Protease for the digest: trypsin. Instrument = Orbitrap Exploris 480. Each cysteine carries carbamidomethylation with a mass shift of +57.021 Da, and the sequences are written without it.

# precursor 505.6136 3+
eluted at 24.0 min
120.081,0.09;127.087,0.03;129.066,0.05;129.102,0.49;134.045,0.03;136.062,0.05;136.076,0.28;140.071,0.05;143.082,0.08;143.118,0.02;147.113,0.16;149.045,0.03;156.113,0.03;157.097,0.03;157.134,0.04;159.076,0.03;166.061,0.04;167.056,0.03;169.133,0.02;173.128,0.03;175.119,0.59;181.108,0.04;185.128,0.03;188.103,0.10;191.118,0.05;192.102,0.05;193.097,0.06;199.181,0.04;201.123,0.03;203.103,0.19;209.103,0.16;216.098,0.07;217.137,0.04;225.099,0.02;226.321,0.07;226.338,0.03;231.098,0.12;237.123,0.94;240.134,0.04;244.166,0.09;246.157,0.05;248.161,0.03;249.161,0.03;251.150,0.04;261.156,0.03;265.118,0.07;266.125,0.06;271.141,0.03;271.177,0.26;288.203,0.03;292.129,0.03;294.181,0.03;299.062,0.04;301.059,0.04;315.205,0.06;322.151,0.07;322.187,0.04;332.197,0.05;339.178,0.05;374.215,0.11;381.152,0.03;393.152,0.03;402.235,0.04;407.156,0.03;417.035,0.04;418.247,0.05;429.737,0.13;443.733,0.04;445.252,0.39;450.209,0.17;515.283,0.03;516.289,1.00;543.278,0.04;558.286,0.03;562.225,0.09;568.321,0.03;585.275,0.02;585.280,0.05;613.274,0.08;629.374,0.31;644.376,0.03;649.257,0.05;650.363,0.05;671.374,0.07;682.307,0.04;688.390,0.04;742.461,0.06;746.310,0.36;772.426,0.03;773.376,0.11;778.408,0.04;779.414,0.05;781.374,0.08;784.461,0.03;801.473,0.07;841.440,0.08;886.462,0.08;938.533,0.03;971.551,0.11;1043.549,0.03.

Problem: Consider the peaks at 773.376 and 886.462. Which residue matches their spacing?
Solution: The gap equals 113.086 and corresponds to leucine or isoleucine (L/I), which has a residue mass of 113.084.

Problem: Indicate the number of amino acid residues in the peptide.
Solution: 14 residues in total.

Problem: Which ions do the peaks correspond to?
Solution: 175.119 is y1, 188.103 is a2, 216.098 is b2, 246.157 is y2, 271.141 is int(AAQ), 374.215 is y3, 443.733 is b8++, 445.252 is y4, 516.289 is y5, 629.374 is y6, 742.461 is y7, 773.376 is b7, 886.462 is b8, 1043.549 is y10

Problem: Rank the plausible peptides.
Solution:
1. NTKKEGDLLAAQAR	99%

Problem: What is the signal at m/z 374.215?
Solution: The ion observed at m/z 374.215 is y3. It represents the last 3 residues (QAR), charge 1+.

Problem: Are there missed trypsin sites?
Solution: Missed sites: 2, after K3 and K4.